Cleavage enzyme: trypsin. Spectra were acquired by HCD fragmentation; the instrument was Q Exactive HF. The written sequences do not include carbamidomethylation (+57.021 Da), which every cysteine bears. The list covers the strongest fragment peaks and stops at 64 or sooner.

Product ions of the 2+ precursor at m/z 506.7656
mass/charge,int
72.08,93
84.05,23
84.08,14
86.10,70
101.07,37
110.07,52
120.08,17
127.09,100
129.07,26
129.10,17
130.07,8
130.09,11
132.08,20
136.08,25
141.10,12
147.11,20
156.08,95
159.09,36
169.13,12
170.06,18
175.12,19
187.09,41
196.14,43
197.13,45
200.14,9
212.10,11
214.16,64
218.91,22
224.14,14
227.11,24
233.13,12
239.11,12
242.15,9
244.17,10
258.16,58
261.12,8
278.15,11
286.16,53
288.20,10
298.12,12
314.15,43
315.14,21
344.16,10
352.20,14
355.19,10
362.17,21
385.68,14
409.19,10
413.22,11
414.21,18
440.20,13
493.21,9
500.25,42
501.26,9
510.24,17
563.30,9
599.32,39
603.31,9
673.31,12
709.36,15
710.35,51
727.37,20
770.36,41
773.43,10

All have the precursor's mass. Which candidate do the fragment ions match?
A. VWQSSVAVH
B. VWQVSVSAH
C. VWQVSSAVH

Best fit: B
b and y ions matched: 5 for A, 9 for B and 7 for C.

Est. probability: 99%
Fragment assignments: 72.08: imm V, 84.05: imm Q-NH3, 101.07: imm Q, 110.07: imm H, 156.08: y1, 159.09: imm W, 227.11: y2, 258.16: a2, 286.16: b2, 314.15: y3, 355.19: y7-H2O^2, 413.22: y4, 414.21: b3, 500.25: y5, 599.32: y6, 709.36: y7-H2O, 710.35: y7-NH3, 727.37: y7